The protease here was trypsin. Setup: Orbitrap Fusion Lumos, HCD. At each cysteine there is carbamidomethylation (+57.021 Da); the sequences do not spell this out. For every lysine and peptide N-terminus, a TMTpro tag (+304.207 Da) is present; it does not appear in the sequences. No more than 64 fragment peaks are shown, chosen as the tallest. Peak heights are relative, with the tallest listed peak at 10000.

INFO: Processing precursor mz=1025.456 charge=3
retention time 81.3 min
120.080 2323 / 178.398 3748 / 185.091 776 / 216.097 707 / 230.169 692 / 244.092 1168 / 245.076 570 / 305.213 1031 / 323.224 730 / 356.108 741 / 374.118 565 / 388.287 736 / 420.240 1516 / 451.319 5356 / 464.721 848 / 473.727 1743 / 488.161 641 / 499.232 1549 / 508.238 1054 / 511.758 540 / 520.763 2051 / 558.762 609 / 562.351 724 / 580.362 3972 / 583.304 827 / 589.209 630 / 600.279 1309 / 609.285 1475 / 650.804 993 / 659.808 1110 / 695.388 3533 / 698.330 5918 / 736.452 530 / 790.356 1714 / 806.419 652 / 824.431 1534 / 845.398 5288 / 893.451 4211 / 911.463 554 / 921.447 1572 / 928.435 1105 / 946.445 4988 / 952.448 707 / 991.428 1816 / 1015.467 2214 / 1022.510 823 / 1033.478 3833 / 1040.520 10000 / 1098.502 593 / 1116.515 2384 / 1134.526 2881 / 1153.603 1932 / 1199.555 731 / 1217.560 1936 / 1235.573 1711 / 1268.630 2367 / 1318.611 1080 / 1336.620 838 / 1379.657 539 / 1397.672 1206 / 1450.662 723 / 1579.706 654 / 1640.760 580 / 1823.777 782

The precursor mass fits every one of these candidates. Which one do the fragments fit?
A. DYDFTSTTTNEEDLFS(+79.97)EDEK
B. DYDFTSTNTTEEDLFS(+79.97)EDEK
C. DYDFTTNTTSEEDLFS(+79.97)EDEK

DYDFTSTTTNEEDLFS(+79.97)EDEK, choice A. Matched ions (b and y): 17 for A, 15 for B and 13 for C.

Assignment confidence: 99%
Explained peaks: 120.080 [imm. F] | 216.097 [int. TN] | 244.092 [int. NE] | 245.076 [int. ED] | 305.213 [cleaved tag] | 356.108 [int. EED-H2O] | 374.118 [int. EED] | 420.240 [b1] | 451.319 [y1] | 488.161 [int. NEED] | 520.763 [y6-H3PO4^2] | 562.351 [y2-H2O] | 580.362 [y2] | 583.304 [b2] | 695.388 [y3] | 698.330 [b3] | 806.419 [y4-H2O] | 824.431 [y4] | 845.398 [b4] | 893.451 [y5-H3PO4] | 928.435 [b5-H2O] | 946.445 [b5] | 991.428 [y5] | 1015.467 [b6-H2O] | 1033.478 [b6] | 1040.520 [y6-H3PO4] | 1116.515 [b7-H2O] | 1134.526 [b7] | 1153.603 [y7-H3PO4] | 1217.560 [b8-H2O] | 1235.573 [b8] | 1268.630 [y8-H3PO4] | 1318.611 [b9-H2O] | 1336.620 [b9] | 1397.672 [y9-H3PO4] | 1450.662 [b10] | 1579.706 [b11] | 1640.760 [y11-H3PO4] | 1823.777 [b13]